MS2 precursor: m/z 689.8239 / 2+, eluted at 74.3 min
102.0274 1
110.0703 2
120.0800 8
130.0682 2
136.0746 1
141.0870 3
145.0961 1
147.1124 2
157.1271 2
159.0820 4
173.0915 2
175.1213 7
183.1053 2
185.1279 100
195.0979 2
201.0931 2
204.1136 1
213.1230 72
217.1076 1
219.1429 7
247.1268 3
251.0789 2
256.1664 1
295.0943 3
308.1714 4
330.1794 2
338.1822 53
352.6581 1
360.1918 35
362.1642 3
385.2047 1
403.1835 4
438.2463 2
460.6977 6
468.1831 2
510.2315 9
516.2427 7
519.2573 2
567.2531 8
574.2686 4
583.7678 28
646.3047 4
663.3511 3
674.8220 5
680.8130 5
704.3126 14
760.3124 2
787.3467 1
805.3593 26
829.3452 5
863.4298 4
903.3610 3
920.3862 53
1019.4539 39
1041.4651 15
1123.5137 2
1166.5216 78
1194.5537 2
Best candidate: [Delta:H(2)C(2)]-SVFVDTHNDYR (55%)
Precursor neutral mass: 1377.633 Da
Fragment ions: 175.1213 y1 +R, 338.1822 y2 +Y, 567.2531 y4 +ND, 704.3126 y5 +H, 352.6581 y5 2+, 805.3593 y6 +T, 403.1835 y6 2+, 920.3862 y7 +D, 460.6977 y7 2+, 1019.4539 y8 +V, 510.2315 y8 2+, 1166.5216 y9 +F, 583.7678 y9 2+, 213.1230 b2 +[Delta:H(2)C(2)]-SV, 360.1918 b3 +F, 1041.4651 b9, 787.3467 y6-H2O, 903.3610 y7-NH3, 185.1279 a2, 680.8130 precursor-H2O 2+, 468.1831 int. DTHN, 110.0703 immonium H, 120.0800 immonium F, 136.0746 immonium Y

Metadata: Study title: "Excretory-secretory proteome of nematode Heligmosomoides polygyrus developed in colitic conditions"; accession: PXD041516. Sample origin: Heligmosomoides polygyrus bakeri. Sample conditions: material: excretory-secretory products; time: L4 stage (6 days post infection). The sample was digested using trypsin. Mass spectrometer used: LTQ Orbitrap Elite.